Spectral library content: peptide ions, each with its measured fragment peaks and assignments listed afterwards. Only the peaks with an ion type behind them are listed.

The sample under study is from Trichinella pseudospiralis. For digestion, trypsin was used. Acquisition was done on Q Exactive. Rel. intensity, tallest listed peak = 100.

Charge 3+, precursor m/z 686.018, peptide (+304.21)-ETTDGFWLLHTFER
110.071  47 imm. H; 159.091  100 imm. W; 175.119  39 y1; 251.149  8 internal-LH; 345.169  8 y5^2+;
434.250  24 b1; 552.276  24 y4; 689.334  39 y5; 751.374  19 b4; 802.419  26 y6;
808.395  24 b5; 915.504  22 y7; 927.466  19 a6; 955.462  33 b6; 1101.586  11 y8;
1141.533  10 b7
Probability: 0.99

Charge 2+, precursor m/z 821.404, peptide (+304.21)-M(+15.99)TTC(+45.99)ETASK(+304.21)
305.208  23 intact tag; 451.313  33 y1; 452.243  29 b1; 489.291  6 b2-64; 538.342  22 y2;
609.381  9 y3; 710.422  17 y4; 789.402  100 p-64^2+; 868.374  7 b5-64; 969.416  10 b6-64;
1040.450  7 b7-64; 1089.509  9 y7; 1190.560  18 y8
Probability: 0.99

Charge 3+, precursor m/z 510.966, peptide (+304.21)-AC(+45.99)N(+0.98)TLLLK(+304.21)
305.209  19 intact tag; 376.244  35 b1; 451.313  100 y1; 525.241  11 b2; 564.397  40 y2;
640.266  24 b3; 677.479  9 y3; 723.303  27 b4-18; 741.316  34 b4; 854.399  20 b5
Probability: 0.99

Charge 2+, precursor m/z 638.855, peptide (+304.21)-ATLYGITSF
136.075  65 imm. Y; 143.118  17 internal-GI-28; 161.091  32 internal-TS-28; 166.086  80 y1; 171.076  20 internal-TS-18;
171.112  6 internal-GI; 189.086  38 internal-TS; 197.128  6 internal-TL-18; 215.138  9 internal-TL; 221.091  6 internal-YG;
235.107  9 y2-18; 253.117  50 y2; 254.149  14 internal-GIT-18; 272.160  11 internal-GIT; 305.208  9 intact tag;
376.244  55 b1; 459.281  28 b2-18; 477.292  56 b2; 562.382  19 a3; 572.366  24 b3-18;
590.375  73 b3; 725.445  12 a4; 753.438  32 b4; 792.450  6 b5-18; 810.459  100 b5;
895.550  9 a6; 923.543  12 b6
Probability: 0.99

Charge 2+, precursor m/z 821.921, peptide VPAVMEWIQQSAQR
101.071  18 imm. Q; 104.053  18 imm. M; 159.091  19 imm. W; 169.133  34 a2; 175.118  38 y1;
197.128  54 b2; 268.164  100 b3; 717.364  29 y6; 830.443  31 y7; 1016.528  38 y8;
1145.565  29 y9; 1276.610  39 y10; 1446.718  15 y12
Probability: 0.99